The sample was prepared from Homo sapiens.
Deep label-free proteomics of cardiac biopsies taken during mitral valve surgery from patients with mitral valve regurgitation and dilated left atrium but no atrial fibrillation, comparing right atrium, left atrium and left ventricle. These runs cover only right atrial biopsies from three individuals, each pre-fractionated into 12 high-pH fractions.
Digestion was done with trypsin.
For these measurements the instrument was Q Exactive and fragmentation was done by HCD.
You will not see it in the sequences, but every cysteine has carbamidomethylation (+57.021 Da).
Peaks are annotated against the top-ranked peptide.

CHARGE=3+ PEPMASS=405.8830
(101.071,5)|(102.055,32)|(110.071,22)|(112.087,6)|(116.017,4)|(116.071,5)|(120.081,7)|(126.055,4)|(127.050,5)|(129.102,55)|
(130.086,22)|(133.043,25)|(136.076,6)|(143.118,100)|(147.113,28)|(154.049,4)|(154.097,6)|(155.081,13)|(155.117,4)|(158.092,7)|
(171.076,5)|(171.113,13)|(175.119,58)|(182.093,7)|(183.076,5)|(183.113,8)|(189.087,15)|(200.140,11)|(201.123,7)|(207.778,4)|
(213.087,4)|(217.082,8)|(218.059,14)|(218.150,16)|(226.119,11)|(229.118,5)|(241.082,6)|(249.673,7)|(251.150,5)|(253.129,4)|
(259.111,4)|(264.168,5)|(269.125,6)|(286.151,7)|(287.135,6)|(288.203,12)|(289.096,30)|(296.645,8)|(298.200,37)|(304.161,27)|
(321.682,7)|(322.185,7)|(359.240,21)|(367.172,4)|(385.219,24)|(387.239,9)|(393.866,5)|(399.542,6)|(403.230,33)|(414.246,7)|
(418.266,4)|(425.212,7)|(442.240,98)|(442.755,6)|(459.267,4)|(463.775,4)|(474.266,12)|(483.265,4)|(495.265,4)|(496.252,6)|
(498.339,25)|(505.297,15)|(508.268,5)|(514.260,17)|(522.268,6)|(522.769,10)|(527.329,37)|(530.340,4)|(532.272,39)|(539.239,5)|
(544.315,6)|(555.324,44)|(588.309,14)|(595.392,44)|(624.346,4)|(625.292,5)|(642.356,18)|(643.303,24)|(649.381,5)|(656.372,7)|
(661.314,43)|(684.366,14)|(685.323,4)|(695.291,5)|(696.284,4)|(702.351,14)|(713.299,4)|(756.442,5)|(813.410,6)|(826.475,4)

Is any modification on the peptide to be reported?
Nope.

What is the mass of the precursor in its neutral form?
Subtract 1.00728 from the m/z and multiply the result by 3: 1214.627 Da.

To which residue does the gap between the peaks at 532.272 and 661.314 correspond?
The match is glutamate (E): gap 129.042, residue mass 129.043.

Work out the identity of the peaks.
175.12 y1 +R, 304.16 y2 +E, 403.23 y3 +V, 532.27 y4 +E, 661.31 y5 +E, 385.22 b3 +RLD, 442.24 b4 +G, 555.32 b5 +I, 684.37 b6 +E, 813.41 b7 +E, 158.09 y1-17, 286.15 y2-18, 287.14 y2-17, 514.26 y4-18, 643.30 y5-18, 425.21 b4-17, 414.25 a4, 527.33 a5, 656.37 a6, 102.06 imm(E), 112.09 imm(R-17)

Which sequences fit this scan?
RLDGIEEVER, almost certain, 99%
Looks chimeric with: GLCGAIHSSIAK (3+, m/z 405.22): 147.11 y1, 171.11 b2, 218.15 y2, 418.27 y4, 505.30 y5, 642.36 y6, 826.48 y8